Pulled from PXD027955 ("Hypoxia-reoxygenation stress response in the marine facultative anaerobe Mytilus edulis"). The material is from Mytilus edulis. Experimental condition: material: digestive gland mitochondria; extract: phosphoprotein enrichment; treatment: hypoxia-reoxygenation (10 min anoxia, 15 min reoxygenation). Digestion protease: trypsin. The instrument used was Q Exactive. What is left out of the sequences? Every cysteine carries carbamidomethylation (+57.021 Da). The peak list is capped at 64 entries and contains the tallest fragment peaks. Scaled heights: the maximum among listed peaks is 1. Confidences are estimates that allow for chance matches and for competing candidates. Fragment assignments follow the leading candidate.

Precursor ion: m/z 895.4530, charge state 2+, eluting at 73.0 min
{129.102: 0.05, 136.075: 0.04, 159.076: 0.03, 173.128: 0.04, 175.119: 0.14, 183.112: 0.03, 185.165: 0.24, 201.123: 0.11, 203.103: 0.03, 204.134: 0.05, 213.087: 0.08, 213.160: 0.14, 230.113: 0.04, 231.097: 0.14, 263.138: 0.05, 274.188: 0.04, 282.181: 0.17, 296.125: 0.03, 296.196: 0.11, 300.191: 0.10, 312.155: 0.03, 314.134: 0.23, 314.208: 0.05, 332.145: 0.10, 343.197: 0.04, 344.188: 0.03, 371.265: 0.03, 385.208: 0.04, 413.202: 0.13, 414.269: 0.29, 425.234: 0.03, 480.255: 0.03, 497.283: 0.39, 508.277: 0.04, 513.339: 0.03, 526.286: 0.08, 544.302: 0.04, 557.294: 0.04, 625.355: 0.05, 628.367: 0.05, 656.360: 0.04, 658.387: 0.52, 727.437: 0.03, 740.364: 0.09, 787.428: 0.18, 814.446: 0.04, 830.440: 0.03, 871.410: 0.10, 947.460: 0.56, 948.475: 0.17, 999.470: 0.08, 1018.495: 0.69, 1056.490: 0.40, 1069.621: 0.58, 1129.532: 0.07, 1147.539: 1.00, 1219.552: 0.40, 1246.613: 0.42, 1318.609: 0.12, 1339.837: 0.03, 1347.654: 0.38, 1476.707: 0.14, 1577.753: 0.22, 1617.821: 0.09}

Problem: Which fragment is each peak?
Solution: 173.13 internal-VT-CO | 175.12 y1 | 183.11 internal-VT-H2O | 185.17 a2 | 201.12 internal-VT | 203.10 internal-TE-CO | 213.09 internal-TE-H2O | 213.16 b2 | 231.10 internal-TE | 274.19 y2 | 296.20 b3-H2O | 314.13 internal-TET-H2O | 314.21 b3 | 332.15 internal-TET | 385.21 internal-PTSV | 425.23 b4-H2O | 526.29 b5-H2O | 544.30 b5 | 625.36 b6-H2O | 658.39 y6 | 787.43 y7 | 947.46 y8 | 1018.50 y9 | 1129.53 y10-H2O | 1147.54 y10 | 1246.61 y11 | 1347.65 y12 | 1476.71 y13 | 1577.75 y14

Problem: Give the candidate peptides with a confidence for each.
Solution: LVTETVEACEPTSVVR (99%)

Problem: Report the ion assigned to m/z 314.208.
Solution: The m/z 314.208 peak is b3, meaning the first 3 residues (LVT), charge 1+.

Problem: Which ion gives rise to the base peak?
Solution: mz=1147.539; ion=y10; description=the last 10 residues (EACEPTSVVR), charge 1+

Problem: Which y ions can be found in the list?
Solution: y1, y2, y6, y7, y8, y9, y10, y11, y12, y13 and y14.